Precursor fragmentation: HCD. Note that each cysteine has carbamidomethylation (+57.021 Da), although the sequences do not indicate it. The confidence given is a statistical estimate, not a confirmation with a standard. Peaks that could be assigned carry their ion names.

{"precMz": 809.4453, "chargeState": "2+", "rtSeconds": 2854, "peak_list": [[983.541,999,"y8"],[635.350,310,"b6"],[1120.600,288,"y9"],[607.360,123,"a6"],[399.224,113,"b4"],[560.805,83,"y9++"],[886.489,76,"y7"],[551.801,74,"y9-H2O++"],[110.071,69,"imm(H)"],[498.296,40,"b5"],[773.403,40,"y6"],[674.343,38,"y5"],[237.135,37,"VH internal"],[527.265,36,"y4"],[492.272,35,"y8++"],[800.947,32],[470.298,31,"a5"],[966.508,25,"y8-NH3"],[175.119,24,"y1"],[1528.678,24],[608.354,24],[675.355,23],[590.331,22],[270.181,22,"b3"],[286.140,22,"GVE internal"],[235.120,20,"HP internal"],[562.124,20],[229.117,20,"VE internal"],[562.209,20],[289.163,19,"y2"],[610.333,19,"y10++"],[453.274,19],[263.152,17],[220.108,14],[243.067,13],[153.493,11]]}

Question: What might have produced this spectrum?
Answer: LGVEVHPLVFHTNR
ID confidence: confident

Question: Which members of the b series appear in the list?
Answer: b3, b4, b5 and b6.

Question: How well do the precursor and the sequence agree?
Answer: Error -1.6 ppm vs. calculated m/z 809.4466.

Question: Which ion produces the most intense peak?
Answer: m/z 983.541: y8, the last 8 residues (PLVFHTNR), charge 1+.

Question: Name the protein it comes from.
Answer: GTP-binding nuclear protein Ran (RAN, P62826), residues 43 to 56.